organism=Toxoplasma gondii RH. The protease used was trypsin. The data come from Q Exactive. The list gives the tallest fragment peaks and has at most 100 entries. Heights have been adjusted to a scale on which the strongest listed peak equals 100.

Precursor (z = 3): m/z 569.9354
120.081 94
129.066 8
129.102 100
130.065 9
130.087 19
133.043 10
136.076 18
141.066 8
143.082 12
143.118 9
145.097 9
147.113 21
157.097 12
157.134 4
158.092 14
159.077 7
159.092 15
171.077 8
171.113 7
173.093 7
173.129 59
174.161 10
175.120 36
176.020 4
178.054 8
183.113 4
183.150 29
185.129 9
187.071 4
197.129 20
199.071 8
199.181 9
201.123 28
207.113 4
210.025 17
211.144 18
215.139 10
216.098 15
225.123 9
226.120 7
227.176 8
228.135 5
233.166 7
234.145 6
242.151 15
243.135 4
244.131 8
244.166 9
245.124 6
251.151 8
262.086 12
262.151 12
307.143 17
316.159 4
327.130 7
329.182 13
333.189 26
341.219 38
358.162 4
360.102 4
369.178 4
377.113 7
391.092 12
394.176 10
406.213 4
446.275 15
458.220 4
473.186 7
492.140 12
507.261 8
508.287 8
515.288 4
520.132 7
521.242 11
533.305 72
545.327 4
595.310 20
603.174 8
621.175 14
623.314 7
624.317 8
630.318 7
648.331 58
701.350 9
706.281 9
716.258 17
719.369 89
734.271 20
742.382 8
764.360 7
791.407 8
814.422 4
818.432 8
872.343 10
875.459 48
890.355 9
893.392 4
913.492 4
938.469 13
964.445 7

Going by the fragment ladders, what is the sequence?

The precursor, m/z 569.9354 with charge state 3+, has neutral mass 1706.784 Da.

From a start of water plus a proton (19.018), the y ions read from the C-terminal end:
y1 175.120: +156.102 = R
y2 262.151: +87.031 = S
y3 333.189: +71.038 = A
y4 446.275: +113.086 = L/I
y5 533.305: +87.030 = S
y6 648.331: +115.026 = D
y7 719.369: +71.038 = A
y8 818.432: +99.063 = V
y9 875.459: +57.027 = G
How far from the last y ion to MH+? 832.33 = residues not identified by this step

With a proton (1.007) as the starting point, the b ladder from the N-terminus reads:
b2 262.086: +261.079 = perhaps C(+57.02) + T, or M(+15.99) + N (order unknown)
b3 377.113: +115.027 = D
b4 492.140: +115.027 = D
b6 734.271: +242.131 = perhaps E + L/I, or K + N (order unknown)
b? 890.355: +156.084 = perhaps R, or G + V (order unknown)

b 734.271 plus y 875.459 differs from the neutral mass plus two protons by 99.07 = V

That gives {261.079}DD{242.131}VGVADSLASR; these steps do not settle the rest. L is written for L/I.

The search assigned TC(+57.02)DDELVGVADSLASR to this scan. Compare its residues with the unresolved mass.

261.079: TC(+57.02), 261.078 by calculation
242.131: EL, 242.127 by calculation
Total: 1706.778 Da calculated, 1706.784 Da from the precursor.

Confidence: firm, 99%
Annotated peaks: 133.043 is imm. C(cam); 158.092 is y1-17; 175.120 is y1; 228.135 is internal GVA; 245.124 is y2-17; 262.086 is b2; 262.151 is y2; 316.159 is y3-17; 333.189 is y3; 358.162 is internal DEL; 360.102 is internal DDE; 377.113 is b3; 391.092 is internal C(+57.02)DD; 446.275 is y4; 473.186 is internal DDEL; 492.140 is b4; 520.132 is internal C(+57.02)DDE; 533.305 is y5; 603.174 is b5-18; 630.318 is y6-18; 648.331 is y6; 716.258 is b6-18; 719.369 is y7; 734.271 is b6; 818.432 is y8; 872.343 is b8-18; 875.459 is y9; 890.355 is b8